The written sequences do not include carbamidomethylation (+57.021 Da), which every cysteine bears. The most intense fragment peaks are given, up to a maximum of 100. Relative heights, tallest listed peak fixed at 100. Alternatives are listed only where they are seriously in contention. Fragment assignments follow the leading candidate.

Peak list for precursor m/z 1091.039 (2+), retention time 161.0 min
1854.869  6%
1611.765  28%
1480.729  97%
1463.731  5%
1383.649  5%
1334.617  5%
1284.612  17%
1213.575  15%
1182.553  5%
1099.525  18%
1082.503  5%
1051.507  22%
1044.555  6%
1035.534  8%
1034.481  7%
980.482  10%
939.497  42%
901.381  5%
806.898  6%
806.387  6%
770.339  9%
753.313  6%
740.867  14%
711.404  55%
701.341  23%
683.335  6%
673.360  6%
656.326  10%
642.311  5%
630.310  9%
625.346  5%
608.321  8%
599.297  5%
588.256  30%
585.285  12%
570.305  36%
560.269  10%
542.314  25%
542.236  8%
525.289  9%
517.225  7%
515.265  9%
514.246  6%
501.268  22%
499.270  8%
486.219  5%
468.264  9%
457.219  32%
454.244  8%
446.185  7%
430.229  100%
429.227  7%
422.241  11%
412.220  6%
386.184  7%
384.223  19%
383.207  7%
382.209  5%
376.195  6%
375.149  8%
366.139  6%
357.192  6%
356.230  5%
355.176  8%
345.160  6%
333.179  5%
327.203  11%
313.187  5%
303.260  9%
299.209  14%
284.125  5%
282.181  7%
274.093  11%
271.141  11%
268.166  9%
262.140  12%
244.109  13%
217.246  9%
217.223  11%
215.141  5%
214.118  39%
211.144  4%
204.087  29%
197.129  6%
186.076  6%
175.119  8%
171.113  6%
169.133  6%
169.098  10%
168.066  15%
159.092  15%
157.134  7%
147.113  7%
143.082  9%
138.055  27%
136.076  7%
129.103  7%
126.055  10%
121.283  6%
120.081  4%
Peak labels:
- 147.11: y1 +K
- 262.14: y2 +D
- 333.18: y3 +A
- 430.23: y4 +P
- 501.27: y5 +A
- 711.40: y7 +PL
- 939.50: y9 +PM
- 1099.53: y10 +C
- 1213.58: y11 +N
- 1284.61: y12 +A
- 1480.73: y14 +PV
- 740.87: y14 2+
- 1611.77: y15 +M
- 806.39: y15 2+
- 1854.87: y17 +GW
- 143.08: b2 +AA
- 214.12: b3 +A
- 327.20: b4 +I
- 384.22: b5 +G
- 570.31: b6 +W
- 701.34: b7 +M
- 129.10: y1-H2O
- 412.22: y4-H2O
- 683.34: b7-H2O
- 299.21: a4
- 356.23: a5
- 169.10: int AP
- 169.13: int PV-CO
- 171.11: int IG
- 197.13: int PV
- 211.14: int PL
- 244.11: int GW
- 268.17: int PVA
- 282.18: int PLA
- 284.13: int PAD
- 313.19: int AAIG
- 357.19: int IGW
- 375.15: int GWM
- 382.21: int PVAN
- 514.25: int WMPV
- 542.24: int PVANC
- 159.09: imm. W
Matches:
1. AAAIGWMPVANCPMPLAPADK, 99%
Mods: only the fixed ones | Calculated mass: 2180.0581 Da | Explained intensity: 57% | Species: Homo sapiens | Order not fixed by the main ion series: P8-V9, P13-M14, P15-L16

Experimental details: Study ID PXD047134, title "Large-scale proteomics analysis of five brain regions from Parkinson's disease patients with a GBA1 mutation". Sample organism: Homo sapiens. Protease used: trypsin. Which instrument and fragmentation? Q Exactive HF and HCD.